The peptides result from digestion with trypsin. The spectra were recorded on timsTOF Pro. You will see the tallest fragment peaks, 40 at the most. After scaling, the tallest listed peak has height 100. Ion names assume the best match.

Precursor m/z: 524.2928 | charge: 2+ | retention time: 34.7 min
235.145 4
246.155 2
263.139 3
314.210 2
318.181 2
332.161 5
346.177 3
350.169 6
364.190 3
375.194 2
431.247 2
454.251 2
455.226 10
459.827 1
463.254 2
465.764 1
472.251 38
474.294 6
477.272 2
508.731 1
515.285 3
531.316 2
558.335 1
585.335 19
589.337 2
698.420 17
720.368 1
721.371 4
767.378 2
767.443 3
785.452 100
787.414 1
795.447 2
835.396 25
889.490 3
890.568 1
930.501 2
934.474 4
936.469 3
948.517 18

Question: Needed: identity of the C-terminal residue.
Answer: R = arginine.

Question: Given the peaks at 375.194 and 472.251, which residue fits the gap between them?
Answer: Difference 97.057, in line with proline (P) (residue mass 97.053).

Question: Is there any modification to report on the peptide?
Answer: None.

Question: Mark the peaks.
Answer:
| m/z | ion |
|---|---|
| 246.155 | y2 |
| 375.194 | y3 |
| 472.251 | y4 |
| 585.335 | y5 |
| 698.420 | y6 |
| 785.452 | y7 |
| 948.517 | y8 |
| 263.139 | b2 |
| 350.169 | b3 |
| 463.254 | b4 |
| 455.226 | y4-NH3 |
| 767.443 | y7-H2O |
| 930.501 | y8-H2O |
| 332.161 | b3-H2O |
| 235.145 | a2 |
| 515.285 | precursor-H2O^2+ |
| 314.210 | internal-SLL |
| 477.272 | internal-YSLL |

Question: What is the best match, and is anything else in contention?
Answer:
- VYSLLPEAR (very high)

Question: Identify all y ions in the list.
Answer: y2, y3, y4, y5, y6, y7 and y8.

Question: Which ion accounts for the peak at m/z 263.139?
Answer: Ion b2 is the peak at m/z 263.139: the first 2 residues (VY), charge 1+.

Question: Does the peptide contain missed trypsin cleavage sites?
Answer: No missed sites.

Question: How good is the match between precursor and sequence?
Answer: From the calculated m/z, 524.2953, an error of -4.8 ppm follows.